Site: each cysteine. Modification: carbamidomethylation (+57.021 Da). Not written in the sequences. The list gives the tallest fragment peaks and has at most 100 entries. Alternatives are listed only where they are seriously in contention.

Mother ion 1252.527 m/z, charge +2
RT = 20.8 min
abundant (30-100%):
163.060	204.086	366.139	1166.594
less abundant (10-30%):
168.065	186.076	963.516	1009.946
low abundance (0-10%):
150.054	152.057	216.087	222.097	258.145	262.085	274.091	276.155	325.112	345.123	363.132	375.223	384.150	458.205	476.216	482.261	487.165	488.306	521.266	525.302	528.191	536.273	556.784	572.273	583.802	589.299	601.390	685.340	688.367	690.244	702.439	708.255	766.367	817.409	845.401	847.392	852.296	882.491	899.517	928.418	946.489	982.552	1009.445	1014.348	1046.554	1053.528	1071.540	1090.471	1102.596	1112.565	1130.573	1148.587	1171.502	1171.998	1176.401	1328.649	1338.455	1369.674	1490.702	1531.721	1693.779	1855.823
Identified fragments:
ion	m/z
HexNAc	204.086
Y1+	1166.594
HexHexNAc	366.139
HexNAc-2H2O	168.065
Y0+	963.516
HexNAc-H2O	186.076
Y2++	685.340
Y5++	928.418
Hex2HexNAc	528.191
Y2+	1369.674
Y4++	847.392
Y3++	766.367
y4+	488.306
b2+	262.085
b4-H2O+	458.205
Y3+	1531.721
y3+	375.223
y2+	276.155
b4+	476.216
y6+	702.439
b5+	589.299
b3+	363.132
b3-H2O+	345.123
b6+	688.367
b5-CH4SO+	525.302
y5+	601.390
Y0++	482.261
Y4+	1693.779
Y1++	583.802
y2-H2O+	258.145
b5-NH3+	572.273
b7+	817.409
Y5+	1855.823
Potential peptides:
#1 N(HexNAc2Hex7)M(ox)TLLVEK	0.90
Modifications: an N-glycan of composition HexNAc2Hex7 on N1 and oxidation on M2
Molecular formula: C99H170N12O59S
Calculated mass: 2503.0392 Da
Bonds covered: 6 of 7
Precursor neutral mass: 2503.039 Da
Order taken from the database: N1-M2

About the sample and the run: Proteins were digested with trypsin. Fragmented using HCD.